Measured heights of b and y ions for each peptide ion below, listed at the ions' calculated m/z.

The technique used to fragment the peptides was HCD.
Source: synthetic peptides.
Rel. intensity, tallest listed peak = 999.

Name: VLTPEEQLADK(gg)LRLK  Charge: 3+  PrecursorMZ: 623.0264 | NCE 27
147.11(20) [y1] | 213.16(270) [b2] | 260.20(10) [y2] | 314.21(100) [b3]
386.26(10) [y5++] | 416.30(20) [y3] | 479.30(10) [y7++] | 529.38(10) [y4]
599.87(20) [y9++] | 664.39(70) [y10++] | 728.91(80) [y11++] | 771.52(40) [y5]
777.44(999) [y12++] | 827.96(949) [y13++] | 884.50(120) [y14++] | 886.55(40) [y6]
957.58(50) [y7] | 1070.67(20) [y8] | 1198.73(10) [y9]

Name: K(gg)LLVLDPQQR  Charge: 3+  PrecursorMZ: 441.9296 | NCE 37
175.12(120) [y1] | 264.65(230) [y4++] | 303.18(130) [y2] | 356.23(90) [b2]
431.24(210) [y3] | 469.31(270) [b3] | 528.29(999) [y4] | 568.38(220) [b4]
643.32(60) [y5] | 681.47(20) [b5] | 756.40(40) [y6] | 855.47(20) [y7]

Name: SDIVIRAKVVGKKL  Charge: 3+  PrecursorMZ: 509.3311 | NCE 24
132.10(185) [y1] | 203.07(328) [b2] | 260.20(214) [y2] | 272.69(29) [y5++]
316.15(300) [b3] | 322.23(185) [y6++] | 386.28(14) [y7++] | 415.22(128) [b4]
421.79(29) [y8++] | 445.31(114) [y4] | 491.81(300) [b9++] | 499.85(143) [y9++]
541.34(86) [b10++] | 544.38(285) [y5] | 556.39(500) [y10++] | 605.92(999) [y11++]
633.90(300) [b12++] | 643.45(200) [y6] | 662.46(728) [y12++] | 697.95(157) [b13++]
719.98(114) [y13++] | 755.44(29) [b7] | 883.54(100) [b8]

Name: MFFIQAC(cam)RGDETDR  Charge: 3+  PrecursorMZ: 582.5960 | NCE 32
175.12(130) [y1] | 279.12(180) [b2] | 391.19(40) [y3] | 426.18(70) [b3]
504.71(30) [y8++] | 520.24(80) [y4] | 540.23(110) [y9++] | 604.26(330) [y10++]
660.80(390) [y11++] | 692.28(30) [y6] | 734.34(999) [y12++] | 807.87(380) [y13++]

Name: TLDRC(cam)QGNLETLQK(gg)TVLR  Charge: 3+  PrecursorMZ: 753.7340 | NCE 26
175.12(529) [y1] | 215.14(240) [b2] | 288.20(250) [y2] | 365.73(90) [y5++]
387.27(110) [y3] | 429.76(190) [y6++] | 473.21(270) [b8++] | 486.30(170) [y7++]
488.32(430) [y4] | 529.76(410) [b9++] | 536.83(260) [y8++] | 594.28(270) [b10++]
644.80(360) [b11++] | 701.34(110) [b12++] | 730.46(619) [y5] | 765.37(110) [b13++]
774.36(180) [b6] | 858.52(999) [y6] | 886.44(170) [b14++] | 936.97(90) [b15++]
945.42(440) [b8] | 971.60(400) [y7] | 986.50(90) [b16++] | 1058.50(250) [b9]
1072.65(669) [y8] | 1187.55(310) [b10] | 1201.69(270) [y9] | 1288.59(190) [b11]
1401.68(170) [b12]

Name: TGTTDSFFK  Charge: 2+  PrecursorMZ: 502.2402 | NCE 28
147.11(190) [y1] | 159.08(779) [b2] | 260.12(180) [b3] | 294.18(270) [y2]
528.28(370) [y4] | 643.31(669) [y5] | 744.36(999) [y6] | 845.40(879) [y7]
902.43(649) [y8]

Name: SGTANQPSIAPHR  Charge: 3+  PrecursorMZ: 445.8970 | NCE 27
145.06(100) [b2] | 156.59(10) [y2++] | 175.12(110) [y1] | 205.12(180) [y3++]
240.64(120) [y4++] | 246.11(140) [b3] | 297.18(30) [y5++] | 312.18(50) [y2]
317.15(40) [b4] | 389.22(420) [y7++] | 409.23(999) [y3] | 431.19(50) [b5]
453.25(20) [y8++] | 480.27(719) [y4] | 510.27(50) [y9++] | 545.79(80) [y10++]
559.25(110) [b6] | 593.35(450) [y5] | 596.32(30) [y11++] | 624.83(30) [y12++]
680.38(260) [y6] | 743.33(50) [b8] | 777.44(769) [y7] | 856.42(20) [b9]
905.50(20) [y8]

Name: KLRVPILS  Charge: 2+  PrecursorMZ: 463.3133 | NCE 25
106.05(40) [y1] | 219.13(140) [y2] | 354.25(220) [b6++] | 410.79(999) [b7++]
429.27(20) [y4] | 497.36(20) [b4] | 684.44(10) [y6] | 707.49(150) [b6]
797.52(30) [y7] | 820.58(40) [b7]

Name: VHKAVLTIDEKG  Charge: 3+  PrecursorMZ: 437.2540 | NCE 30
204.13(579) [y2] | 237.13(539) [b2] | 268.17(80) [b5++] | 281.15(100) [y5++]
324.71(130) [b6++] | 331.67(50) [y6++] | 333.18(539) [y3] | 365.23(90) [b3]
375.24(90) [b7++] | 431.78(30) [b8++] | 436.27(370) [b4] | 437.75(70) [y8++]
448.20(999) [y4] | 489.29(100) [b9++] | 535.34(380) [b5] | 537.31(130) [y10++]
553.81(30) [b10++] | 561.29(589) [y5] | 605.84(180) [y11++] | 648.42(140) [b6]
662.34(609) [y6] | 749.47(130) [b7] | 775.42(80) [y7] | 945.53(60) [y9]

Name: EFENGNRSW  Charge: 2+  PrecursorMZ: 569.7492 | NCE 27
205.10(360) [y1] | 277.12(260) [b2] | 292.13(200) [y2] | 367.17(40) [y6++]
406.16(80) [b3] | 431.69(30) [y7++] | 448.23(160) [y3] | 505.23(80) [y8++]
562.27(210) [y4] | 619.29(749) [y5] | 733.34(999) [y6] | 847.37(70) [b7]
862.38(949) [y7] | 934.40(90) [b8] | 1009.45(30) [y8]

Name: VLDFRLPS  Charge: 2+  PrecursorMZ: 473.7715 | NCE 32
203.10(90) [y2] | 213.16(100) [b2] | 328.19(20) [b3] | 472.29(40) [y4]
619.36(500) [y5] | 631.36(50) [b5] | 734.38(999) [y6] | 744.44(30) [b6]
847.47(270) [y7]

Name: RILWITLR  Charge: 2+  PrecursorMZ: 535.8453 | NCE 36
175.12(999) [y1] | 270.19(54) [b2] | 285.18(27) [b4++] | 288.20(67) [y2]
383.28(81) [b3] | 389.25(81) [y3] | 392.25(27) [b6++] | 502.33(95) [y4]
569.36(324) [b4] | 682.44(297) [b5] | 688.41(257) [y5] | 783.49(351) [b6]
801.50(567) [y6] | 896.57(189) [b7] | 914.58(486) [y7]

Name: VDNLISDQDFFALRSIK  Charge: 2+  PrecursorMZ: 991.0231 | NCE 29
147.11(30) [y1] | 215.10(20) [b2] | 329.15(599) [b3] | 347.23(30) [y3]
442.23(579) [b4] | 503.33(130) [y4] | 555.31(170) [b5] | 612.84(50) [y10++]
616.41(120) [y5] | 687.45(170) [y6] | 713.87(90) [y12++] | 757.37(30) [b7]
770.41(160) [y13++] | 826.95(40) [y14++] | 834.52(100) [y7] | 883.98(559) [y15++]
941.49(140) [y16++] | 981.59(330) [y8] | 1096.61(160) [y9] | 1224.67(310) [y10]
1339.70(200) [y11] | 1426.73(999) [y12] | 1539.82(360) [y13]